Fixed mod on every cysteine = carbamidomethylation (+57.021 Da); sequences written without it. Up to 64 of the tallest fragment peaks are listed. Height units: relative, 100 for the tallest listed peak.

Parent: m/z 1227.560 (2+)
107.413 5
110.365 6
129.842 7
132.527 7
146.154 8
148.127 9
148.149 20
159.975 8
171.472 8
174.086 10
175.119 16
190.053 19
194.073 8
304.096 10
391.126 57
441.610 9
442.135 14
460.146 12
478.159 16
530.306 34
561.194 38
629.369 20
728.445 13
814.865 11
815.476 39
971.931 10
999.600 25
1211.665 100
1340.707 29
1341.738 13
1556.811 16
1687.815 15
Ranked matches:
1. (ac)-M(ox)NSSTSTMSEEPDALSVVNQLR: very strong
Chemical formula: C98H164N28O41S2 | Cleavages seen: 14 of 21 | Order not fixed by the main ion series: T5-T7, S9-E10, P12-D13, A14-L15, N19-L21
What each peak is: y1+ 175.119 | b1+ 190.053 | b2+ 304.096 | b3+ 391.126 | b4-H2O+ 460.146 | b4+ 478.159 | y4+ 530.306 | b5-H2O+ 561.194 | y5+ 629.369 | y6+ 728.445 | y7+ 815.476 | y9+ 999.600 | y11+ 1211.665 | y12+ 1340.707 | y14+ 1556.811 | y15+ 1687.815

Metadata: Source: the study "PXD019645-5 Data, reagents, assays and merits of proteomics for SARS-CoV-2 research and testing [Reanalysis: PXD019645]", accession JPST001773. Protease used: trypsin. Instrument of acquisition: Orbitrap Fusion Lumos.